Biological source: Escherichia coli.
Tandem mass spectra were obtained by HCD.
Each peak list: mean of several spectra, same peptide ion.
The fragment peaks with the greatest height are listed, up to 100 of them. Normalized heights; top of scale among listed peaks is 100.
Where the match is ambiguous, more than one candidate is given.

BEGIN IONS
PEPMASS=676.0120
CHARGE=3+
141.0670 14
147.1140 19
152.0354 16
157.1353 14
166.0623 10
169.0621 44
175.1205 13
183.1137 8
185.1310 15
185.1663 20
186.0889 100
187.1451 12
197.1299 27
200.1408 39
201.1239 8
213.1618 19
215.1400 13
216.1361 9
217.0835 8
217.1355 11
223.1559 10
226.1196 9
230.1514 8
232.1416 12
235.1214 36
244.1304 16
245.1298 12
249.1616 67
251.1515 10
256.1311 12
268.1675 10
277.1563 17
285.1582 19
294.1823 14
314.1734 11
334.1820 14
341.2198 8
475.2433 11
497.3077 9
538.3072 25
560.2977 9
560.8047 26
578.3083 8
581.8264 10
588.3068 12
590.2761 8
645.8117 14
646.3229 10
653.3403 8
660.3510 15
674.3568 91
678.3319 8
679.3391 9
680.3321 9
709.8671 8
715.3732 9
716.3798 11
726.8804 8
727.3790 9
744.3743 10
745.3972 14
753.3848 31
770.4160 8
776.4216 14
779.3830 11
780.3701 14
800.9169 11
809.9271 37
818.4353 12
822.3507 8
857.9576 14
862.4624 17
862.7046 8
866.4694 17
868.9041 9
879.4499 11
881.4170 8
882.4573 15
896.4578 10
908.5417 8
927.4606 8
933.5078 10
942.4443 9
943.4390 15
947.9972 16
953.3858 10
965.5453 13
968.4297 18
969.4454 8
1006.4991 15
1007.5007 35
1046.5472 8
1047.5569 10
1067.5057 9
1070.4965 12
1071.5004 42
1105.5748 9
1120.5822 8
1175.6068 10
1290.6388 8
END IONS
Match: MYILSKDEGGRHTPFFK [99%]
Elemental formula: C93H140N24O25S | Calculated monoisotopic mass: 2025.0142 Da
Fragment assignments: 147.1140: y1 | 277.1563: y2-NH3 | 294.1823: y2 | 538.3072: y4 | 588.3068: y10^2 | 709.8671: y12^2 | 744.3743: y13-H2O^2 | 753.3848: y13^2 | 776.4216: y6 | 800.9169: y14-H2O^2 | 809.9271: y14^2 | 857.9576: y15-NH3^2 | 866.4694: y15^2 | 947.9972: y16^2 | 1175.6068: y10 | 1290.6388: y11